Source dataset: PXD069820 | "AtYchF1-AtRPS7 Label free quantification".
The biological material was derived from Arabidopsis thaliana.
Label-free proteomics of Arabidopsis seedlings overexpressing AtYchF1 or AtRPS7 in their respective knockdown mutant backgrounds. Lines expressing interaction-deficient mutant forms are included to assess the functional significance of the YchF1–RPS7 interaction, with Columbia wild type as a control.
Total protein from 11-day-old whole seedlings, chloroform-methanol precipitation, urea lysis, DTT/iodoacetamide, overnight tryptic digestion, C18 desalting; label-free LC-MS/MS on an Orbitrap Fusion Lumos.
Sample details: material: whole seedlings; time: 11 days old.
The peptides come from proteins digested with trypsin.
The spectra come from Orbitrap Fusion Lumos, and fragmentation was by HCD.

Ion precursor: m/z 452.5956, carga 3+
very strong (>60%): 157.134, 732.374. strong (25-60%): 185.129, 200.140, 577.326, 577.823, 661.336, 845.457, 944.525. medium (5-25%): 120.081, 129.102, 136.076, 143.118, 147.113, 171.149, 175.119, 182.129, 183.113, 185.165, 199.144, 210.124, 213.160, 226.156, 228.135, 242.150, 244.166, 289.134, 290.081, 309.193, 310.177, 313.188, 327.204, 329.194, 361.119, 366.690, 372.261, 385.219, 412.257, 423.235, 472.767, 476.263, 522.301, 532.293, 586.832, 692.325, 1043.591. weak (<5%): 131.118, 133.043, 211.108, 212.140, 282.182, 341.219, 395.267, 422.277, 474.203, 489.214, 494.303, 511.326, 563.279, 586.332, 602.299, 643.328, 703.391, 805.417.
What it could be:
* ALQVVLAEC[+57.0215]KPK - very strong, 99%
Mods: carbamidomethylation on C9
Formula: C60H106N16O17S
Calculated mass: 1354.7643 Da
Mass error: +0.5 ppm
Bond coverage: 10 of 11
Protein match: ERBB-3 BINDING PROTEIN 1 (EBP1, Q96327)
Protein's organism: Arabidopsis thaliana
Observed mass: 1354.765 Da
Stretches of unproven order: A1-L2
Fragment assignments: y1-H2O at 129.102 | C(cam) immonium at 133.043 | y1 at 147.113 | a2 at 157.134 | internal VV-CO at 171.149 | b2 at 185.129 | internal VL-CO at 185.165 | internal VV at 199.144 | internal QV-CO at 200.140 | internal VL at 213.160 | y2-H2O at 226.156 | internal QV at 228.135 | internal LQ at 242.150 | y2 at 244.166 | internal C[+57.0215]K at 289.134 | internal EC[+57.0215] at 290.081 | b3 at 313.188 | internal QVV at 327.204 | internal LQV at 341.219 | internal AEC[+57.0215] at 361.119 | y6++ at 366.690 | y3 at 372.261 | b4 at 412.257 | y7++ at 423.235 | y8++ at 472.767 | internal LAEC[+57.0215] at 474.203 | internal AEC[+57.0215]K at 489.214 | b5-NH3 at 494.303 | b5 at 511.326 | y9++ at 522.301 | y4 at 532.293 | y10-H2O++ at 577.326 | y10-NH3++ at 577.823 | y10++ at 586.332 | y10++ M+1 at 586.832 | y5-H2O at 643.328 | y5 at 661.336 | y6 at 732.374 | y7 at 845.457 | y8 at 944.525 | y9 at 1043.591